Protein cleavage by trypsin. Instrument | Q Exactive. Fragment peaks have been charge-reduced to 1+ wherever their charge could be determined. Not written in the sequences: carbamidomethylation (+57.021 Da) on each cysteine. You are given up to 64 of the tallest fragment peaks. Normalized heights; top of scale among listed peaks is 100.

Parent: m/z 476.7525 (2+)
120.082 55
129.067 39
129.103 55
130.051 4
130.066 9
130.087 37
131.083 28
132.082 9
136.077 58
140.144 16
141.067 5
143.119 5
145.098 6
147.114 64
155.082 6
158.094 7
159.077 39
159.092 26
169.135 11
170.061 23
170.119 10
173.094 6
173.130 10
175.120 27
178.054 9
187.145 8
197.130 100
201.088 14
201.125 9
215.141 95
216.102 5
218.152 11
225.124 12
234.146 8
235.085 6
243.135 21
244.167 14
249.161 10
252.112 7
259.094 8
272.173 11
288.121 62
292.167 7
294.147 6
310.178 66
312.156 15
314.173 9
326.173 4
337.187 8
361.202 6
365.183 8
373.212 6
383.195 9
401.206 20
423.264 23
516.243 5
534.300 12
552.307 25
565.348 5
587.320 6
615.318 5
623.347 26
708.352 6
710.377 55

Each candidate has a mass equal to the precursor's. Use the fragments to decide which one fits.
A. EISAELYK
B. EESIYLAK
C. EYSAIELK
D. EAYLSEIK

Option A, EISAELYK.

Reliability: 99%
Matched peaks:
129.10 y1-H2O
130.09 y1-NH3
131.08 internal SA-CO
136.08 Imm-Y
141.07 internal SA-H2O
147.11 y1
159.08 internal SA
173.09 internal AE-CO
173.13 internal IS-CO
201.09 internal AE
201.13 internal IS
215.14 a2
225.12 b2-H2O
243.14 b2
288.12 internal SAE
292.17 y2-H2O
310.18 y2
312.16 b3-H2O
314.17 internal AEL
373.21 a4
383.20 b4-H2O
401.21 b4
423.26 y3
534.30 y4-H2O
552.31 y4
623.35 y5
710.38 y6